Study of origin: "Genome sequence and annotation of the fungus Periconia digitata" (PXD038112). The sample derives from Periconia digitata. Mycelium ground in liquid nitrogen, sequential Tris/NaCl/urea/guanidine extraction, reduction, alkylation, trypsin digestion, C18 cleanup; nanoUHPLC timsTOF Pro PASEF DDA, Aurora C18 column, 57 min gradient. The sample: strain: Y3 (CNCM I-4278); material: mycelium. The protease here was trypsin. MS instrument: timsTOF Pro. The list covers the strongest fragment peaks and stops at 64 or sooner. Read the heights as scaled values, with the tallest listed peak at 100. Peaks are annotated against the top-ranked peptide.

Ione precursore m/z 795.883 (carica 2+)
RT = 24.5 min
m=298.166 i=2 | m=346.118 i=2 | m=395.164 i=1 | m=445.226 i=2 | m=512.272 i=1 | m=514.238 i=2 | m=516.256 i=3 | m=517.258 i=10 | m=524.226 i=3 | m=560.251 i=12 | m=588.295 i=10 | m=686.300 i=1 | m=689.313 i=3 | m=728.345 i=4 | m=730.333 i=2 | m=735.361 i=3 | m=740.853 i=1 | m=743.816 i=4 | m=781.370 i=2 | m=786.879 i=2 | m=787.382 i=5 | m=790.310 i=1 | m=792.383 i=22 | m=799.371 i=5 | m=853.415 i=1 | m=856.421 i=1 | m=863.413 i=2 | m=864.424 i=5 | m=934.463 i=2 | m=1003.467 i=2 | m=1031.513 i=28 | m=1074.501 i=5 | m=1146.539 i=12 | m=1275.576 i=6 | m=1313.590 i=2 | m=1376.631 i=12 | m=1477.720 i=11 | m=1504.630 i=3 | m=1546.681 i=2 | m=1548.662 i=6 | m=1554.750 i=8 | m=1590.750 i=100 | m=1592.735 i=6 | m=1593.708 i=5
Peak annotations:
517.26	y5
588.30	y6
735.36	y7
792.38	y8
863.41	y9
934.46	y10
1031.51	y11
516.26	y11++
1146.54	y12
1275.58	y13
1376.63	y14
445.23	b4
560.25	b5
728.35	b7
799.37	b8
1003.47	b10
1074.50	b11
730.33	y15-H2O++
781.37	b8-H2O
786.88	prec-H2O++
787.38	prec-NH3++
1590.75	prec
Top candidate: ITTEDPAAGFAPDTGK
Reliability: confident, 99%
Other contenders: n/a
PTMs: none | Theoretical neutral mass: 1589.7573 Da | Source protein: Pyruvate carboxylase (PDIGIT_LOCUS14674, A0A9W4UVI6) | Protein positions: 391-406 | Taxon: Periconia digitata